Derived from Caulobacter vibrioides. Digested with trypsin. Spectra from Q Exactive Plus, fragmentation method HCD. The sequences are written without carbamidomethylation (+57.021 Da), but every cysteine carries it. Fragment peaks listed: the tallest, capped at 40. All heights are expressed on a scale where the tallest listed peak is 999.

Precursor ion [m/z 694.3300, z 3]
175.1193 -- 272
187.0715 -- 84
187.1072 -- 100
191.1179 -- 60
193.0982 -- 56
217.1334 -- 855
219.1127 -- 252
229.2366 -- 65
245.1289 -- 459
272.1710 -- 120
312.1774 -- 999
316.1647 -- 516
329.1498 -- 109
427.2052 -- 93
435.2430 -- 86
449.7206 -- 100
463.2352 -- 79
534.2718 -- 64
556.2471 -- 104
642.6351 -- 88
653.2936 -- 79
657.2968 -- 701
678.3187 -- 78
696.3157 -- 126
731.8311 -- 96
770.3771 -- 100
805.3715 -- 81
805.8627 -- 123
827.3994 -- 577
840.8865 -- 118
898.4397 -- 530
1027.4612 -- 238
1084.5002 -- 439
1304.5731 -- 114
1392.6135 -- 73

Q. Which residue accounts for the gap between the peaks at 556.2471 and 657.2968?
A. Here the gap is 101.0497, a match for threonine (T) with its residue mass of 101.0477.

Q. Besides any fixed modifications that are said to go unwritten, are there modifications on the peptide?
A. No, none.

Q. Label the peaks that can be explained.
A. y1 175.1193, y2 312.1774, y3 427.2052, y4 556.2471, y5 657.2968, y5++ 329.1498, y6 770.3771, y7 827.3994, y8 898.4397, y8++ 449.7206, y9 1027.4612, y10 1084.5002, y12 1304.5731, y13++ 696.3157, y14++ 731.8311, y15++ 805.3715, y16++ 840.8865, int. GE 187.0715, int. FA-CO 191.1179, int. PF-CO 217.1334, int. FA 219.1127, int. PF 245.1289, int. PFA 316.1647, int. PFAF 463.2352, int. PFAFA 534.2718

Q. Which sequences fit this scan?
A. GVPFAFASGYGEAGLTEDHR (0.99)

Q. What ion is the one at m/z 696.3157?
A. m/z 696.3157 is assigned as y13++, that is, the last 13 residues (SGYGEAGLTEDHR), charge 2+.

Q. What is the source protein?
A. Single domain receiver protein MrrA (mrrA, A0A0H3CCE3), residues 77 to 96.